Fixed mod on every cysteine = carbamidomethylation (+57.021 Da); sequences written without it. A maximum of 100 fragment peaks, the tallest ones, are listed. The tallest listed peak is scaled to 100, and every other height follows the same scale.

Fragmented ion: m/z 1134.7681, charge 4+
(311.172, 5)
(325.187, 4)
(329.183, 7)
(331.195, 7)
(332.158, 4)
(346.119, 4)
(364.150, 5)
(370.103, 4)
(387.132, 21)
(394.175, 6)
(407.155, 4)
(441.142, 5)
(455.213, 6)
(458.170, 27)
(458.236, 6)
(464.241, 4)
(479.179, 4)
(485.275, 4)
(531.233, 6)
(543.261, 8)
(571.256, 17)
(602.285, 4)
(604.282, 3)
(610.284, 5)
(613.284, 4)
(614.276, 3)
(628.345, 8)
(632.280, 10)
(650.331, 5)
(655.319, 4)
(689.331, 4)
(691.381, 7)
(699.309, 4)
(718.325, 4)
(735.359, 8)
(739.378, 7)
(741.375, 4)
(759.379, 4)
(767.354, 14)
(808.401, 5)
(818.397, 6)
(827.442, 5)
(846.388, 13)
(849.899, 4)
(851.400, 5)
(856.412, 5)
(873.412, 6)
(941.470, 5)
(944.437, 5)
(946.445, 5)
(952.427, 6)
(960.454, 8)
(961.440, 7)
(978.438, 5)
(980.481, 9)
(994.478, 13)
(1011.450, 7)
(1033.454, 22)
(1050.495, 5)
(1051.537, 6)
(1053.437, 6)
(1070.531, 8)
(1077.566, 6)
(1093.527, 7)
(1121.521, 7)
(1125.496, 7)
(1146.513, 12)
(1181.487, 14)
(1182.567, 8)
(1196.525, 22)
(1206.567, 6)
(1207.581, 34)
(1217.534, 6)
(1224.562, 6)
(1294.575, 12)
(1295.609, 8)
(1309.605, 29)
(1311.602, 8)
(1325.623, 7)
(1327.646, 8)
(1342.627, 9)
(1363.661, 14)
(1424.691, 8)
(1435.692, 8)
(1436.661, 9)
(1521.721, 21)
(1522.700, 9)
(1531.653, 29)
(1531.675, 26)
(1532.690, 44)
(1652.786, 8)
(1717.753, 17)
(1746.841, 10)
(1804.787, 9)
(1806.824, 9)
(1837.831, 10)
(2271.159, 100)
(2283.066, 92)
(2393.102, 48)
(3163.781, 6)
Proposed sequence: ISQYDYEAIPLTHEICCNALGIAWGEPCQICQITHCSK, probability 0.60
Fragment matches:
311.172,b3-18
329.183,b3
394.175,y3
531.233,y4
614.276,y5-18
632.280,y5
873.412,y7
952.427,y15^2
1033.454,y8
1531.675,y12
1532.690,y12 isotope
1717.753,y14

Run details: The sample derives from Schistosoma mansoni. The sample: material: male head; time: adult, 45 days after mouse infection; sex: male. The protease here was trypsin.